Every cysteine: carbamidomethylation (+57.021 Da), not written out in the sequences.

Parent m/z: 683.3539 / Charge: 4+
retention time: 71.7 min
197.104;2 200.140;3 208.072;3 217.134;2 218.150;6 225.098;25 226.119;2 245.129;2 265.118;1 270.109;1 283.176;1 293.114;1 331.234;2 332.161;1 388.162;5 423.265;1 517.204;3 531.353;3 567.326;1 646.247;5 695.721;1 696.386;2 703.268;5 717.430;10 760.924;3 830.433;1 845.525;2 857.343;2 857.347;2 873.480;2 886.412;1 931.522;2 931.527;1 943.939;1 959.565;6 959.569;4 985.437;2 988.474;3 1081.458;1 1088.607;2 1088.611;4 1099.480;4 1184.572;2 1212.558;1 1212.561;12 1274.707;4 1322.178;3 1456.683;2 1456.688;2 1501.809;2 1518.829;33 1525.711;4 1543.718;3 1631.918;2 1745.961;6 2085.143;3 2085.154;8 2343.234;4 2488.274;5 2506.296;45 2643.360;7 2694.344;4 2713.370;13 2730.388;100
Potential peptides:
1) SHYEEGPGKNLPFSVENKWSLLAK (almost certain, 99%)
Mods: none
Theoretical neutral mass: 2729.3813 Da
Precursor error: +1.9 ppm
Source protein: Cytochrome c oxidase subunit 7C, mitochondrial (COX7C, P15954)
Residues: 17-40
Species: Homo sapiens
Observed mass: 2729.386 Da
Order not fixed by the main ion series: P7-G8, P12-F13, S20-L21, A23-K24
Peaks accounted for:
a2	197.104
y2-H2O	200.140
internal PF-CO	217.134
y2	218.150
b2	225.098
internal PF	245.129
internal YE-CO	265.118
internal PGK	283.176
internal YE	293.114
y3	331.234
internal PFS	332.161
b3	388.162
y7^2	423.265
b4	517.204
y5	531.353
b5	646.247
y19^3	695.721
b6	703.268
y6	717.430
y7	845.525
b8	857.343
y15^2	873.480
b16^2	886.412
y8	959.569
b9	985.437
y9	1088.611
b10	1099.480
a11	1184.572
b11	1212.561
y11	1274.707
y23^2	1322.178
b13	1456.688
y13-NH3	1501.809
y13	1518.829
b14-H2O	1525.711
b14	1543.718
y14	1631.918
y15	1745.961
y19	2085.154
y21	2343.234
y22-H2O	2488.274
y22	2506.296
y23	2643.360
precursor	2730.388

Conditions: The sample was sourced from Homo sapiens. Experimental condition: strain: Fibro-iPSC; material: cells; treatment: untreated; extract: MHC class I immunoprecipitation (W6/32). Prep note: protease digestion skipped. The experiment used Q Exactive HF as its mass spectrometer.